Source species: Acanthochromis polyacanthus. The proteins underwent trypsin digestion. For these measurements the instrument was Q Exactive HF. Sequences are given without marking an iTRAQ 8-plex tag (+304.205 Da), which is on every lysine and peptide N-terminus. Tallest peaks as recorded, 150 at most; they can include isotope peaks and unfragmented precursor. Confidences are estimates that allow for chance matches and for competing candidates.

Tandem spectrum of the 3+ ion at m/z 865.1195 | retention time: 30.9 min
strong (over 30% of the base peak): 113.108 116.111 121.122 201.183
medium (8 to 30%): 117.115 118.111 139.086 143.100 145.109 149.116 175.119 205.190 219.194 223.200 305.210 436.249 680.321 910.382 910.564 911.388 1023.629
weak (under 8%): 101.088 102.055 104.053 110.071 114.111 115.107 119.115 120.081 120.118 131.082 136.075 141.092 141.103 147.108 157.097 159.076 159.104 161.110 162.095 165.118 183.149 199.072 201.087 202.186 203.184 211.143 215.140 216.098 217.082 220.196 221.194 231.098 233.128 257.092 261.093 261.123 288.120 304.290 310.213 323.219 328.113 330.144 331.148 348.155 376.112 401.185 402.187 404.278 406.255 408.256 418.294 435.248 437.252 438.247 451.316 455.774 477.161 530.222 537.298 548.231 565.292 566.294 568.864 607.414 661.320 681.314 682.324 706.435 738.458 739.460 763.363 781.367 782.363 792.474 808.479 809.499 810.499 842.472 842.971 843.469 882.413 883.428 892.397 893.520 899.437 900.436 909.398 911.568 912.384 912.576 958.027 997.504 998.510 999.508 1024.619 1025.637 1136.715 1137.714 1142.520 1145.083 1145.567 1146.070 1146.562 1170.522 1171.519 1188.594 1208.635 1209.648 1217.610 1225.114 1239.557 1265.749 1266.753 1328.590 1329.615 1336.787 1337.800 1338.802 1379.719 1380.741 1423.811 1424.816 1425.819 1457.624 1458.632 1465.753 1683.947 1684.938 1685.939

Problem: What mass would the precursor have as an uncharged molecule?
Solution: It is 2592.337 Da, since (m/z − 1.00728) × 3 gives that value.

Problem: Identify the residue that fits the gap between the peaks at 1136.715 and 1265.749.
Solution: Measured gap 129.034 versus residue mass 129.043: a match to glutamate (E).

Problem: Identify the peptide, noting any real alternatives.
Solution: MEDTEPYSAELLTAMKR 0.99

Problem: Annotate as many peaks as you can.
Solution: tag reporter = 116.111; tag reporter = 121.122; tag reporter = 113.108; b1 = 436.249; y1 = 175.119; b3 = 680.321; tag reporter = 117.115; y6 = 1023.629; cleaved tag = 305.210; tag reporter = 118.111; internal PYS-H2O = 330.144; tag reporter = 114.111; y4 = 809.499; y7 = 1136.715; b2 = 565.292; immonium Y = 136.075; tag reporter = 119.115; internal PYS = 348.155; immonium E = 102.055; tag reporter = 115.107; b4 = 781.367; y8 = 1265.749; y12++ iso1 = 842.971; y3 = 738.458; y12++ = 842.472; internal PYSAE = 548.231; y12 iso1 = 1684.938; tag reporter = 120.118; b10 = 1457.624; y12 = 1683.947; y10 = 1423.811; y8 iso1 = 1266.753; a1 = 408.256; y7 iso1 = 1137.714; b7 = 1170.522; b5-H2O = 892.397; y9 = 1336.787; immonium M = 104.053; y10 iso1 = 1424.816; y2 = 607.414; internal SAE = 288.120; y4 iso1 = 810.499; internal PYS-H2O iso1 = 331.148; b4-H2O = 763.363; y5-NH3 = 893.520; b1 iso1 = 437.252; b2 iso1 = 566.294; b7 iso1 = 1171.519; b10 iso1 = 1458.632; y12 iso2 = 1685.939; y7++ = 568.864; y9 iso1 = 1337.800; y3 iso1 = 739.460; y4-NH3 = 792.474; y9 iso2 = 1338.802; y12++ iso2 = 843.469; b9 = 1328.590; internal PYSAEL = 661.320; b8-H2O = 1239.557; b4 iso1 = 782.363; a2 = 537.298; y10 iso2 = 1425.819; y5++ = 455.774

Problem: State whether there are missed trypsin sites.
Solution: Yes: after K16 (1 in all).

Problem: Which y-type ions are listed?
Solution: y1, y2, y3, y4, y5, y6, y7, y8, y9, y10 and y12.